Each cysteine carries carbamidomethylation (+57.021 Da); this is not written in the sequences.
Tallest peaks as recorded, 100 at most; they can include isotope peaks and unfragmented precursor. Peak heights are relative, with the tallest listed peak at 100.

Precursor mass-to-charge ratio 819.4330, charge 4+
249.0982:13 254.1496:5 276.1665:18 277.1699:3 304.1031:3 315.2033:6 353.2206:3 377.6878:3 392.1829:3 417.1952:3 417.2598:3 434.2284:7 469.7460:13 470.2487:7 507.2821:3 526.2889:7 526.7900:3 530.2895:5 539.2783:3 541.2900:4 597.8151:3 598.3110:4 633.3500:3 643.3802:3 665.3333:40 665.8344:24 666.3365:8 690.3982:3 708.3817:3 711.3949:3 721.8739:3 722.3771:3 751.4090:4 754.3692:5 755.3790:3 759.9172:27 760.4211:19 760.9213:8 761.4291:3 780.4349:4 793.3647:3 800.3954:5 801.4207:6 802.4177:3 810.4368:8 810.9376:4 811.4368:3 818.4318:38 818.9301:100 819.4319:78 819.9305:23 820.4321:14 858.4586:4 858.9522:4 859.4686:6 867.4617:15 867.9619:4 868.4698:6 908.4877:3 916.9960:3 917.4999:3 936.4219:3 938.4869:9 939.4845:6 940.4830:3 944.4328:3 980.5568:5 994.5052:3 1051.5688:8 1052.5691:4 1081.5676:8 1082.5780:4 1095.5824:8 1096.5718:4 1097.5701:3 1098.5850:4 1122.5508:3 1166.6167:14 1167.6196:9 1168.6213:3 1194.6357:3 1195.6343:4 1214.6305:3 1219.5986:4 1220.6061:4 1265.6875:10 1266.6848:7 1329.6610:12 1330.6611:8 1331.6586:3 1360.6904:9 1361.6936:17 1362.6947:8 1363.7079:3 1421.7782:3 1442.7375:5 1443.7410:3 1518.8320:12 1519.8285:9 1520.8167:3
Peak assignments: b2 at 249.0982 | PGV internal at 254.1496 | y3 at 315.2033 | PGVV internal at 353.2206 | b7²⁺ at 377.6878 | LYD internal at 392.1829 | b4 at 417.1952 | b8²⁺ at 434.2284 | b9²⁺ at 469.7460 | b9²⁺+i at 470.2487 | b10²⁺ at 526.2889 | b10²⁺+i at 526.7900 | y5 at 530.2895 | y12²⁺ at 633.3500 | y6 at 643.3802 | b12²⁺ at 665.3333 | b12²⁺+i at 665.8344 | b12²⁺+2i at 666.3365 | y14²⁺ at 711.3949 | b13²⁺ at 721.8739 | b13²⁺+i at 722.3771 | y15-NH3²⁺ at 751.4090 | b7 at 754.3692 | b7+i at 755.3790 | y15²⁺ at 759.9172 | y15²⁺+i at 760.4211 | y15²⁺+2i at 760.9213 | y15²⁺+3i at 761.4291 | y7 at 780.4349 | y16²⁺ at 810.4368 | y16²⁺+i at 810.9376 | y16²⁺+2i at 811.4368 | parent⁴⁺ at 819.4319 | y17-H2O²⁺ at 858.4586 | b8 at 867.4617 | b8+i at 868.4698 | y18-NH3²⁺ at 908.4877 | y18²⁺ at 916.9960 | y18²⁺+i at 917.4999 | b9 at 938.4869 | b9+i at 939.4845 | b9+2i at 940.4830 | y9 at 980.5568 | b10 at 1051.5688 | b10+i at 1052.5691 | b21-H2O²⁺ at 1081.5676 | y10 at 1095.5824 | y11 at 1166.6167 | y11+i at 1167.6196 | y11+2i at 1168.6213 | b23-H2O²⁺ at 1195.6343 | b11 at 1214.6305 | y12 at 1265.6875 | y12+i at 1266.6848 | b12 at 1329.6610 | b12+i at 1330.6611 | b12+2i at 1331.6586 | y14 at 1421.7782 | b13 at 1442.7375 | b13+i at 1443.7410 | y15 at 1518.8320 | y15+i at 1519.8285
Proposed sequence: (-17.03)-QHPAISHLALYDIVNTPGVVADISHINTPAK
Confidence in the match: 99%
PTMs: cyclisation to pyroglutamate on the N-terminus; Theoretical neutral mass: 3273.7146 Da; Error: -3.6 ppm; Backbone bonds with an ion: 20 of 30; Neutral mass: 3273.703 Da; Stretches of unproven order: Q1-H2, P3-A4, I5-H7, V14-N15, G18-V19, I23-S24, N27-T28, P29-K31

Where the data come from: Material from Pocillopora acuta was analysed. The sample: material: whole larvae (pool of 10); time: stage 4 settler. The enzyme used for digestion was trypsin. Instrument: Q Exactive HF, HCD.